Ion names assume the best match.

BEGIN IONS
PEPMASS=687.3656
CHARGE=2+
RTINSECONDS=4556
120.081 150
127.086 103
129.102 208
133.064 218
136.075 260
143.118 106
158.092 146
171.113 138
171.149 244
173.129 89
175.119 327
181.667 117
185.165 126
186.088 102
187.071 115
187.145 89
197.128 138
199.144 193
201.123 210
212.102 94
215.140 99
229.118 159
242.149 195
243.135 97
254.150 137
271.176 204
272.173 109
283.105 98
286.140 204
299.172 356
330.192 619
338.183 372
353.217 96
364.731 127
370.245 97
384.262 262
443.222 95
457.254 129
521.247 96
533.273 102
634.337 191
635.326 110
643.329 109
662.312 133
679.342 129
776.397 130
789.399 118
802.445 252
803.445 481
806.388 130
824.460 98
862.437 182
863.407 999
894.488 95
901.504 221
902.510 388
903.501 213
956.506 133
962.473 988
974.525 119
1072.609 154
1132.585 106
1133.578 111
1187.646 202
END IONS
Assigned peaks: 175.12 y1 +R, 521.25 y4 +VSC[Carbamidomethyl], 634.34 y5 +L, 806.39 y7 +GD, 863.41 y8 +G, 962.47 y9 +V, 1132.59 y11 +GI, 171.11 b2 +IG, 242.15 b3 +A, 299.17 b4 +G, 158.09 y1-NH3, 143.12 a2, 271.18 a4, 186.09 int. GAG, 286.14 int. GDL
Match: IGAGIVGGDLVSC[Carbamidomethyl]R
Reliability: almost certain, 99%
Not ruled out: -
Elemental formula: C57H100N18O19S | Calculated monoisotopic mass: 1372.7133 Da | Mass error: +2.4 ppm | Explained intensity: 34% | Bonds covered: 9 of 13 | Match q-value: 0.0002 | Protein match: Thiamine-monophosphate kinase (thiL, P9WG71) | Species: Mycobacterium tuberculosis | Measured neutral mass: 1372.717 Da | Order not shown by the fragments: I1-G2, G8-D9, V11-C13

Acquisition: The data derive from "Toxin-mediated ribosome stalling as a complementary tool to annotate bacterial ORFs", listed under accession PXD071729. Sample species: Mycobacterium tuberculosis H37Rv. Protease used: trypsin. The measurements were made on Orbitrap Eclipse.